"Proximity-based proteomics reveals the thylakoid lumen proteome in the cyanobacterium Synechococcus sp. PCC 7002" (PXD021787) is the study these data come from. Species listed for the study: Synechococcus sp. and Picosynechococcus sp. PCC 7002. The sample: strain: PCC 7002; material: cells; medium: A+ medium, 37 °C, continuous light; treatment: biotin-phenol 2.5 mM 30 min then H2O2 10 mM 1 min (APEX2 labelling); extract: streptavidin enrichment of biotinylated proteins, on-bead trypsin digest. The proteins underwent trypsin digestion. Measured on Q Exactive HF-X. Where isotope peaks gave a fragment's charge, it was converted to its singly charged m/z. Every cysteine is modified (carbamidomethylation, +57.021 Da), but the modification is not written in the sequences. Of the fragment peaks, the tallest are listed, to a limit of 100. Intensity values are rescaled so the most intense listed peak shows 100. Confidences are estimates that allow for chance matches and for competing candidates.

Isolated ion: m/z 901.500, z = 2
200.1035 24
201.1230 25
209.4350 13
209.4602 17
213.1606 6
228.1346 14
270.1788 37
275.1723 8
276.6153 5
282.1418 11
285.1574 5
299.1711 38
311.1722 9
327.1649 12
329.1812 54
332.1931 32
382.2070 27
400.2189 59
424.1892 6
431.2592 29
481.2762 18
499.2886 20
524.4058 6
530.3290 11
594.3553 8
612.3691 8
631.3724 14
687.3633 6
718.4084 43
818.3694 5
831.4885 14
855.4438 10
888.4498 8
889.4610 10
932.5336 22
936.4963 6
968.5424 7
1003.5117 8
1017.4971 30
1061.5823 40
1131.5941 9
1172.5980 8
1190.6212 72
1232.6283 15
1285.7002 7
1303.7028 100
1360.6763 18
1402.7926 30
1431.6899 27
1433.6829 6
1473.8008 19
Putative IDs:
  TVQAVIEETISTVVGQK (0.99)
Mods: none; Bonds covered: 14 of 16; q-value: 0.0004; Source protein: tRNA pseudouridine synthase A (truA, B1XJI2); Location: 34-50; Residues whose order the peaks leave open: T1-V2, Q16-K17
Annotated peaks: {"QA internal": 200.1035, "b(2)": 201.1230, "VI internal": 213.1606, "VQ internal": 228.1346, "y(2)": 275.1723, "VGQ internal": 285.1574, "VQA internal": 299.1711, "b(3)-H2O": 311.1722, "b(3)": 329.1812, "y(3)": 332.1931, "b(4)-H2O": 382.2070, "b(4)": 400.2189, "y(4)": 431.2592, "b(5)-H2O": 481.2762, "b(5)": 499.2886, "y(5)": 530.3290, "b(6)-H2O": 594.3553, "b(6)": 612.3691, "y(6)": 631.3724, "y(7)": 718.4084, "y(8)": 831.4885, "y(9)": 932.5336, "y(10)": 1061.5823, "y(11)-H2O": 1172.5980, "y(11)": 1190.6212, "y(12)-H2O": 1285.7002, "y(12)": 1303.7028, "y(13)": 1402.7926, "y(14)": 1473.8008}